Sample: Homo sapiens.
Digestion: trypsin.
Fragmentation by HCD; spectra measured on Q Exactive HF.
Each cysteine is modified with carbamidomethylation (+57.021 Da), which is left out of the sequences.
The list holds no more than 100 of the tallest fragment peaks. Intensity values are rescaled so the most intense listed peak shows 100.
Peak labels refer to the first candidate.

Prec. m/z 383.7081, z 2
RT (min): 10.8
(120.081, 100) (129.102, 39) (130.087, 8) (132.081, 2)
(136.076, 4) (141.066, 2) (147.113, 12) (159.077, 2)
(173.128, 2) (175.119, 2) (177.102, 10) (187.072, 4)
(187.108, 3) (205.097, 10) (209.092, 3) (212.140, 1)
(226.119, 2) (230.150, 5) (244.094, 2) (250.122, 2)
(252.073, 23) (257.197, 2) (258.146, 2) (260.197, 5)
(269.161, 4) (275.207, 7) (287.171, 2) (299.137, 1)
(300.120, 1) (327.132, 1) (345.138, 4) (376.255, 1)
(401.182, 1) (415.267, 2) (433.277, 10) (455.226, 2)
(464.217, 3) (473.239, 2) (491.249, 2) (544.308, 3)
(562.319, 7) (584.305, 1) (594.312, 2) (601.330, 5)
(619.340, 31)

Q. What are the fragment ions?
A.
147.113 y1
433.277 y4
562.319 y5
619.340 y6
205.097 b2
129.102 y1-H2O
130.087 y1-NH3
230.150 y2-H2O
287.171 y3-H2O
415.267 y4-H2O
544.308 y5-H2O
601.330 y6-H2O
177.102 a2
141.066 int GT-H2O
159.077 int GT
187.072 int GE
258.146 int EK
120.081 imm(F)

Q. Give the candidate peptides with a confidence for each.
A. FGEKGTK
Estimated confidence: high

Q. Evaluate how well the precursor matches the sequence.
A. -0.6 ppm, based on a calculated m/z of 383.7083.

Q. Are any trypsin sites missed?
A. 1, located after K4.